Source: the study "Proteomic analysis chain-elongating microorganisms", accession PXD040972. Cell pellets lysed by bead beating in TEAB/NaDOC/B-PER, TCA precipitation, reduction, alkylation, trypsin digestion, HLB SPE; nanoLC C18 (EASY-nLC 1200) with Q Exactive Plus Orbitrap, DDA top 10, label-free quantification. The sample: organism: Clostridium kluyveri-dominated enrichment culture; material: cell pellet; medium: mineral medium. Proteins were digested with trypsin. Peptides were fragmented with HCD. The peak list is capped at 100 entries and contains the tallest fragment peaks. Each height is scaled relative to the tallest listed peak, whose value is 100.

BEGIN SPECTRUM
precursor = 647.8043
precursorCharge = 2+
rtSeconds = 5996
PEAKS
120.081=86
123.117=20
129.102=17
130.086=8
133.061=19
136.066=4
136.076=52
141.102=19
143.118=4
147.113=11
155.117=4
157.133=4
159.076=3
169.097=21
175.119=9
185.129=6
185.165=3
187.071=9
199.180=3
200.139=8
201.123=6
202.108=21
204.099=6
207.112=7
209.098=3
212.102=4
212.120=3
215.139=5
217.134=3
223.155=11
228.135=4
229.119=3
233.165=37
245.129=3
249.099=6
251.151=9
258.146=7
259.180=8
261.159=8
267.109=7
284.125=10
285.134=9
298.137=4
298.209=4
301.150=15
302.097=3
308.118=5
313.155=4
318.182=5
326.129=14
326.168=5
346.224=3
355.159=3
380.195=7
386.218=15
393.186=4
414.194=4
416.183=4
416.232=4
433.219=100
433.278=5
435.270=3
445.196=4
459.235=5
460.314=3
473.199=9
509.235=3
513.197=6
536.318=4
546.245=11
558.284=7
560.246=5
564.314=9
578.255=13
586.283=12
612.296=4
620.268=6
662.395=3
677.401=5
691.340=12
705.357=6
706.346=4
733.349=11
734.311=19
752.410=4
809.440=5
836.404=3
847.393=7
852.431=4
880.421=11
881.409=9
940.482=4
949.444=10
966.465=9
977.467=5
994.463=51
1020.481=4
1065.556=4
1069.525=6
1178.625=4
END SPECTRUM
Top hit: FIGMHFFNPAN
Match probability: 99%
PTMs: none | Formula: C62H83N15O14S | Monoisotopic mass: 1293.5965 Da | Bond coverage: 8 of 10 | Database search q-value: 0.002 | Measured neutral mass: 1293.594 Da | Termini: one end was not made by the enzyme | Stretches of unproven order: F1-I2, M4-H5
Peak labels: y1 +N (133.061) | y2 +A (204.099) | y3 +P (301.150) | b2 +FI (261.159) | b3 +G (318.182) | b5 +MH (586.283) | b6 +F (733.349) | b7 +F (880.421) | b8 +N (994.463) | y2-NH3 (187.071) | y3-NH3 (284.125) | a2 (233.165) | a5 (558.284) | a6 (705.357) | a8 (966.465) | internal GMH (326.129) | internal GMHF (473.199) | internal HFFN (546.245) | immonium F (120.081)